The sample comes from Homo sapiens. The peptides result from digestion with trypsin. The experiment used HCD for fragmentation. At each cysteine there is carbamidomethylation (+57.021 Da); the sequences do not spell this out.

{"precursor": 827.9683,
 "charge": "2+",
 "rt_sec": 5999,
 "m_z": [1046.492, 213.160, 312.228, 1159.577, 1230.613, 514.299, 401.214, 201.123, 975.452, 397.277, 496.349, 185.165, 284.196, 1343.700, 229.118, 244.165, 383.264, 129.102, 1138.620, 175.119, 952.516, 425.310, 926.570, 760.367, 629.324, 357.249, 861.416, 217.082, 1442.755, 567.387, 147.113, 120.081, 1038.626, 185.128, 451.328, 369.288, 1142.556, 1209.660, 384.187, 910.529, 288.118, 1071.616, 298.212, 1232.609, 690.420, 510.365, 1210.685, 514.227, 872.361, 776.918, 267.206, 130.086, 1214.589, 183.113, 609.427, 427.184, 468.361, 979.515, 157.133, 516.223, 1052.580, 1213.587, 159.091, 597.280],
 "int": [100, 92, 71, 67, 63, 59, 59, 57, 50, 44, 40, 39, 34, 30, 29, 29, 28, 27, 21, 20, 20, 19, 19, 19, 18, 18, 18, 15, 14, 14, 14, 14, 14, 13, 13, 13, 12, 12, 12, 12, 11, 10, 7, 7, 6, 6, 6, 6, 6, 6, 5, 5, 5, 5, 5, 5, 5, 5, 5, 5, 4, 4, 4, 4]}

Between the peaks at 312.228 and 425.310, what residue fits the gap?
Difference 113.082, in line with leucine or isoleucine (L/I) (residue mass 113.084).

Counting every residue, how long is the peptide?
Residues: 15.

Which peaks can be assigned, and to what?
- y1, 175.119
- y3, 401.214
- y4, 514.299
- y5, 629.324
- y6, 760.367
- y7, 861.416
- y8, 975.452
- y9, 1046.492
- y10, 1159.577
- y11, 1230.613
- y12, 1343.700
- y13, 1442.755
- b2, 213.160
- b3, 312.228
- b4, 425.310
- b5, 496.349
- b6, 609.427
- y3-NH3, 384.187
- y10-NH3, 1142.556
- y11-NH3, 1213.587
- a2, 185.165
- int(LA-CO), 157.133
- int(LA), 185.128
- int(DL-CO), 201.123
- int(DL), 229.118
- int(VLA), 284.196
- int(LAI), 298.212
- int(VVLA), 383.264
- int(VLAI), 397.277
- y11-NH3 13C, 1214.589

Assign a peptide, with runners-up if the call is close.
LVVLAIANTMDLPER
ID confidence: 90%
Lower-ranked matches: none found